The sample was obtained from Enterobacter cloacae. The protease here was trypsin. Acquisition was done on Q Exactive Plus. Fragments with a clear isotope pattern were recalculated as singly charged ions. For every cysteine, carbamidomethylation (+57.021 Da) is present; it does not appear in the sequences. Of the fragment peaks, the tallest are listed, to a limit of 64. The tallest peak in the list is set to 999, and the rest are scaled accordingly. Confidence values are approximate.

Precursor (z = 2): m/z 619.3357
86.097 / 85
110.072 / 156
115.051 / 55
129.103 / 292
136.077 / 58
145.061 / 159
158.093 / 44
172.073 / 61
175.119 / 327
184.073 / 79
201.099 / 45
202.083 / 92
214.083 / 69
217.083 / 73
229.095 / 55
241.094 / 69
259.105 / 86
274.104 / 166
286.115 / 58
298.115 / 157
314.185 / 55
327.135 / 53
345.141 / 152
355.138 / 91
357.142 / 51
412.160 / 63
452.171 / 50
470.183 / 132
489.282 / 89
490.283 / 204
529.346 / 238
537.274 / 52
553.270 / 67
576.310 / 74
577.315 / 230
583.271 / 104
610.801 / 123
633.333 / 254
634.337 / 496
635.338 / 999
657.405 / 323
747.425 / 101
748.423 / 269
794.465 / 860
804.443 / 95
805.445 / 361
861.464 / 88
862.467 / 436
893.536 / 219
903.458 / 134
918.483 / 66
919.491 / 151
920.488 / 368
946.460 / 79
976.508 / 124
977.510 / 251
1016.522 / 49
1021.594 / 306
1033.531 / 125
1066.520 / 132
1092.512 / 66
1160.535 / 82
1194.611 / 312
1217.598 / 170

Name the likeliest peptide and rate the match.
SEGAVHQGIIAR
ID confidence: 99%

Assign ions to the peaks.
  86.097 immonium L/I
  110.072 immonium H
  158.093 y1-NH3
  175.119 y1
  217.083 b2
  274.104 b3
  345.141 b4
  529.346 y5
  657.405 y6
  794.465 y7
  893.536 y8
  1021.594 y10